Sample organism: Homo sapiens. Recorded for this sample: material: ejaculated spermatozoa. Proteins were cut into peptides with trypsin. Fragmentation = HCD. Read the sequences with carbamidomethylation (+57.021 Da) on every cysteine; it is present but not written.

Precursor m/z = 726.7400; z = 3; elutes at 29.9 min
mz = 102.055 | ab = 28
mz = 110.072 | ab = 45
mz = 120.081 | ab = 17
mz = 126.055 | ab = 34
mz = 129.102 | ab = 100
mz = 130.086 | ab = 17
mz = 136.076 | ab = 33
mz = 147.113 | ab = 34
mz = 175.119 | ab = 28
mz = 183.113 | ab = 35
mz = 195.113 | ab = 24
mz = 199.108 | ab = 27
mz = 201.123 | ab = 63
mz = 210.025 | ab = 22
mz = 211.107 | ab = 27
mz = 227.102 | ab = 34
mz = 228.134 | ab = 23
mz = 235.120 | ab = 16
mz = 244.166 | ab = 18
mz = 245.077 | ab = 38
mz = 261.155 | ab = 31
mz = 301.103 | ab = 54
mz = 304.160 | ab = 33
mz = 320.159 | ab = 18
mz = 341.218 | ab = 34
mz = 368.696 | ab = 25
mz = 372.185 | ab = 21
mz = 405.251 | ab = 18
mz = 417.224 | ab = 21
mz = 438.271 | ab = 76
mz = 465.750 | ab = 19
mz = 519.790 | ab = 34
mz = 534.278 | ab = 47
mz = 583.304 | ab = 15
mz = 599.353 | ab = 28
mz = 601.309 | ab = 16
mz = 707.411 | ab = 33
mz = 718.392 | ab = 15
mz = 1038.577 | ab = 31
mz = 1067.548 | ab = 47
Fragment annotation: {"147.11": "y1", "244.17": "y2", "341.22": "y3", "438.27": "y4", "707.41": "y7", "1038.58": "y10", "519.79": "y10²⁺", "301.10": "b2", "368.70": "b6²⁺", "417.22": "b7²⁺", "465.75": "b8²⁺", "129.10": "y1-H2O", "130.09": "y1-NH3", "261.16": "y5-H2O²⁺", "405.25": "int PPPL", "599.35": "int PPPPPL", "601.31": "int PPHPAT", "102.06": "imm E", "110.07": "imm H"}
Proposed peptide: [+42.0106]-EEIKPPPPPLPPHPATPPPK (99%)
Modified residues: acetylation on the N-terminus; Cleavages seen: 10 of 19; Order not fixed by the main ion series: E1-E2, I3-P6, P9-L10, P11-H13, P14-T16